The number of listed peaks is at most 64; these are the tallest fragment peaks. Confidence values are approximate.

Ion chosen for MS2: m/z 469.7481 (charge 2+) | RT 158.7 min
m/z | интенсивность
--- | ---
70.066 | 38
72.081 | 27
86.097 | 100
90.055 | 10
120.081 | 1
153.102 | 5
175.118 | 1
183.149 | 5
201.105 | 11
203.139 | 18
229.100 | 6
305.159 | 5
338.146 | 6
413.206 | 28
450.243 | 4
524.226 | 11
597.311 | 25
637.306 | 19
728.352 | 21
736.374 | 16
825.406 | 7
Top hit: LPMFFQR [0.99]
Modifications: none
Chemical formula: C45H67N11O9S
Theoretical neutral mass: 937.4844 Da
Error: -2.9 ppm
Share of listed intensity explained: 68%
Cleavages seen: 5 of 6
Source protein: Outer membrane lipoprotein Blc (PP_4032, Q88FQ5)
Residues: 48-54
Marked peaks:
70.066 imm. P
86.097 imm. L/I
120.081 imm. F
175.118 y1
183.149 a2
201.105 internal PM-CO
229.100 internal PM
413.206 y6++
450.243 y3
597.311 y4
728.352 y5
825.406 y6
Another precursor seems to contribute: AEHWIVLA, 2+, precursor 469.76. Ions: y1 90.055, y2 203.139, b3 338.146, b4 524.226, b5 637.306, b6 736.374

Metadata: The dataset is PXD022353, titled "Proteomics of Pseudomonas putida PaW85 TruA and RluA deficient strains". Sample source (organism): Pseudomonas putida KT2440. Sample conditions: strain: PaW85 (KT2440 isogenic); material: whole cells; genotype: rluA deletion; medium: M9 glucose + casamino acids; time: mid-log phase. Proteins were proteolysed with trypsin. Instrument = LTQ Orbitrap XL.